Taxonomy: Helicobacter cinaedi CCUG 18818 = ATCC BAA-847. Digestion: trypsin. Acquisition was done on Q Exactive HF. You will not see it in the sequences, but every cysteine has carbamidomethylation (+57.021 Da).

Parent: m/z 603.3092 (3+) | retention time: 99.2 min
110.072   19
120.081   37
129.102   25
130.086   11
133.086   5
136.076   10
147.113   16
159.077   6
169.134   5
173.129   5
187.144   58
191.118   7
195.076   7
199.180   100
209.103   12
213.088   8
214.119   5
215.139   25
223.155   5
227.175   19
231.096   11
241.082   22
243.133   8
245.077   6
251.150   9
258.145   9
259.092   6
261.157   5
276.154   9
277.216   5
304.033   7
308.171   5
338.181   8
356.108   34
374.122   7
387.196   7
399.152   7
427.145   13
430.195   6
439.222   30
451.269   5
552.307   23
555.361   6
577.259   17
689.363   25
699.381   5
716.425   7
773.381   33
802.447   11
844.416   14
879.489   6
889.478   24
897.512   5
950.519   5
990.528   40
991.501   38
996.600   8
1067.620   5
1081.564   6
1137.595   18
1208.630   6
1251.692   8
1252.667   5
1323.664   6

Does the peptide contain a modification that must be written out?
No reportable modification.

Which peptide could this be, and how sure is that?
LIEEDAFTSIHIYEK
Chance of being right: 0.99
Next best: none

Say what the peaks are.
imm. H at 110.072; imm. F at 120.081; y1-H2O at 129.102; y1-NH3 at 130.086; imm. Y at 136.076; y1 at 147.113; a2 at 199.180; int. IE-CO at 215.139; int. IH-CO at 223.155; b2 at 227.175; int. EE-CO at 231.096; int. EE-H2O at 241.082; int. IE at 243.133; int. ED at 245.077; int. IH at 251.150; y2-H2O at 258.145; int. EE at 259.092; y2 at 276.154; int. SIH at 338.181; int. EED-H2O at 356.108; int. EED at 374.122; y3 at 439.222; int. SIHI at 451.269; y4 at 552.307; y5 at 689.363; y6 at 802.447; y7 at 889.478; y8 at 990.528; y9 at 1137.595; y10 at 1208.630; y11 at 1323.664

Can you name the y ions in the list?
y1, y2, y3, y4, y5, y6, y7, y8, y9, y10 and y11.

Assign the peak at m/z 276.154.
The peak at m/z 276.154 belongs to y2, i.e. the last 2 residues (EK), charge 1+.